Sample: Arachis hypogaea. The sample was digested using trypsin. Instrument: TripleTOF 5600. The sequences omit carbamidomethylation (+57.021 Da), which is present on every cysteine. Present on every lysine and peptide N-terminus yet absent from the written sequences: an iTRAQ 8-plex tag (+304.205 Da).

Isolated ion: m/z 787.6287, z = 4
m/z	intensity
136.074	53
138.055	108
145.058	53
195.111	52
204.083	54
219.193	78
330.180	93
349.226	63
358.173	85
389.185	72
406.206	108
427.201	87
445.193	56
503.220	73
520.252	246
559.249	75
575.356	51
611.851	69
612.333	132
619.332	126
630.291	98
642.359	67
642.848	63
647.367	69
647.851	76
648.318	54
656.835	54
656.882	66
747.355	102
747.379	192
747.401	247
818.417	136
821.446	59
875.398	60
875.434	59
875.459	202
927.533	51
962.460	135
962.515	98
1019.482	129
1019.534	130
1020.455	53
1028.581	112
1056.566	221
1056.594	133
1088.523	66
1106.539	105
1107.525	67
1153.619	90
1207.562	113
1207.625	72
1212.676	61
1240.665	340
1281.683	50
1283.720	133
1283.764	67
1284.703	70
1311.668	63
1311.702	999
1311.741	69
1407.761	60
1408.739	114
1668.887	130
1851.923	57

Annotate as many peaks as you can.
y4 at 406.206; y5 at 520.252; y8 at 747.379; y9 at 818.417; y10 at 875.434; y11 at 962.460; y12 at 1019.482; y13 at 1106.539; y14 at 1207.562; b2 at 575.356; b6 at 927.533; b7 at 1056.566; b8 at 1153.619; b9 at 1240.665; b10 at 1311.702; b11 at 1408.739; b13 at 1668.887; y4-17 at 389.185; y5-17 at 503.220; y13-18 at 1088.523; b10-17(2+) at 647.851; b16-18 at 1851.923; a7 at 1028.581; internal-VNSG at 358.173; internal-PPYSGG at 559.249; Y immonium at 136.074

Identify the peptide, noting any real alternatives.
1. NRPPSAEPSAPPYSGGATSGSGAGAVNSGSR: confident

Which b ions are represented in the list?
b2, b6, b7, b8, b9, b10, b11 and b13.

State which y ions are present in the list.
y4, y5, y8, y9, y10, y11, y12, y13 and y14.

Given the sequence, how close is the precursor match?
Theoretical m/z 787.6394; mass error -13.6 ppm.